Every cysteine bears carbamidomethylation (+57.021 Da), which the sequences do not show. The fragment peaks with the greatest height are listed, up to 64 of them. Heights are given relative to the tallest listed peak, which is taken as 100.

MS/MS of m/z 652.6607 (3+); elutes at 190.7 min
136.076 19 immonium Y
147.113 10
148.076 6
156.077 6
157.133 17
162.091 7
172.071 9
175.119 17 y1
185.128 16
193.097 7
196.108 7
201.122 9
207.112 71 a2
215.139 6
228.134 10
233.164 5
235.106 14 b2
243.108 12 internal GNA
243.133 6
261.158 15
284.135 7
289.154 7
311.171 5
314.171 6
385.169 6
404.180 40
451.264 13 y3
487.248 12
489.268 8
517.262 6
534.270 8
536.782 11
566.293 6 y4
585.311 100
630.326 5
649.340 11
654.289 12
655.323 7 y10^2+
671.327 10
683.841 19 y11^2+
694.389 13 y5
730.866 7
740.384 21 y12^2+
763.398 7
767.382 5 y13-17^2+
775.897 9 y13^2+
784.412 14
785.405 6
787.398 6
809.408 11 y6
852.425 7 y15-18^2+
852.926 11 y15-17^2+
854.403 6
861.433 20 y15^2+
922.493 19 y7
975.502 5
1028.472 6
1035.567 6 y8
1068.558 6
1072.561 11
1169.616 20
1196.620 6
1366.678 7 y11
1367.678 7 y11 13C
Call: SFGNALGNCILDKDYLR
Conf.: confident
Competing matches: n/a
Mods: only the fixed ones | Elemental formula: C85H134N24O27S | Calculated monoisotopic mass: 1954.9571 Da | Mass error: +1.6 ppm | Backbone bonds with an ion: 12 of 16 | From protein: DNA repair protein RAD52 homolog (RAD52, P43351) | Position in protein: 157-173 | Residues the ladder does not order: S1-F2, G3-N4, N8-C9, Y15-L16

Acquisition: The sample analysed here came from Homo sapiens. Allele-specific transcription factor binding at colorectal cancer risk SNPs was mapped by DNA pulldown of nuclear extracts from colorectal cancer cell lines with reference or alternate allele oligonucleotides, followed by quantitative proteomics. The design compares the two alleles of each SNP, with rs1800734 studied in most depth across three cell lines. Sample conditions: strain: LoVo. enzyme=trypsin. Which fragmentation method? HCD.